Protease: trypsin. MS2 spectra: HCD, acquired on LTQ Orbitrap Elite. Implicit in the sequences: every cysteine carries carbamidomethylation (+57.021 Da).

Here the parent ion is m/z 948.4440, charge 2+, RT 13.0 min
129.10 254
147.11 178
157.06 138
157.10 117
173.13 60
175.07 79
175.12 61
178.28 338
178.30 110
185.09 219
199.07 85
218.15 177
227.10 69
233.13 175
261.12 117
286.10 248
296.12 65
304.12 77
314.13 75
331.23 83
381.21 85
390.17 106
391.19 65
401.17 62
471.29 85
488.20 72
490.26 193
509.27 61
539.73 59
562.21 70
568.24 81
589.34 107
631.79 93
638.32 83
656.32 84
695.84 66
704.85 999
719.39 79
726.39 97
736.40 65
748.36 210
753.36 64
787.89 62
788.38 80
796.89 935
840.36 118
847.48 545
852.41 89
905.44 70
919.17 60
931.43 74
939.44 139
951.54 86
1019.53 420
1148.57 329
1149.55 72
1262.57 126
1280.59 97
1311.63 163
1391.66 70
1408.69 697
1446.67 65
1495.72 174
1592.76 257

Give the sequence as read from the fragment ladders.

The precursor's neutral mass is 1894.873 Da, given m/z 948.4440 and charge 2+.

From the C-terminus, the y series, with water plus one proton (19.018) as its origin:
y1 147.11: +128.09 = K
y2 218.15: +71.04 = A
y3 331.23: +113.08 = L/I
y(n) 847.48: +516.25 = residues left unassigned
y(n) 1019.53: +172.05 = possibly D + G
y(n) 1148.57: +129.04 = E
y(n) 1311.63: +163.06 = Y
y(n) 1408.69: +97.06 = P
y(n) 1495.72: +87.03 = S
y(n) 1592.76: +97.04 = P
Gap between the last y ion and the whole peptide (MH+): 303.12 = possibly M(+15.99) + R

With a proton (1.007) as the starting point, the b ladder from the N-terminus reads:
b2 175.07: +174.06 = a gap consistent with S + S
b3 304.12: +129.05 = E
b4 401.17: +97.05 = P
b5 488.20: +87.03 = S

Together the steps give {174.06}EPSPYE{172.05}{516.25}LAK, with each open stretch written as its mass. Each L may be isoleucine.

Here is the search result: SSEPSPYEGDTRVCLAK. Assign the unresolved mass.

174.06: SS, 174.064 by calculation
172.05: GD, 172.048 by calculation
516.25: TRVC(cam), 516.248 by calculation
Its calculated mass is 1894.873 Da, and the precursor gives 1894.873.

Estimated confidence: very high, 99%
Interpreted peaks: 129.10 y1-H2O, 147.11 y1, 157.06 b2-H2O, 157.10 int PS-CO, 175.07 b2, 185.09 int PS, 218.15 y2, 227.10 int EP, 233.13 int PY-CO, 261.12 int PY, 286.10 b3-H2O, 296.12 int SEP-H2O, 304.12 b3, 314.13 int SEP, 331.23 y3, 390.17 int PYE, 401.17 b4, 488.20 b5, 562.21 int PYEGD, 656.32 y11²⁺, 695.84 y12-H2O²⁺, 704.85 y12²⁺, 748.36 y13²⁺, 787.89 y14-H2O²⁺, 788.38 y14-NH3²⁺, 796.89 y14²⁺, 847.48 y7, 852.41 y15-H2O²⁺, 939.44 precursor-H2O²⁺, 1019.53 y9, 1148.57 y10, 1311.63 y11, 1391.66 y12-NH3, 1408.69 y12, 1495.72 y13, 1592.76 y14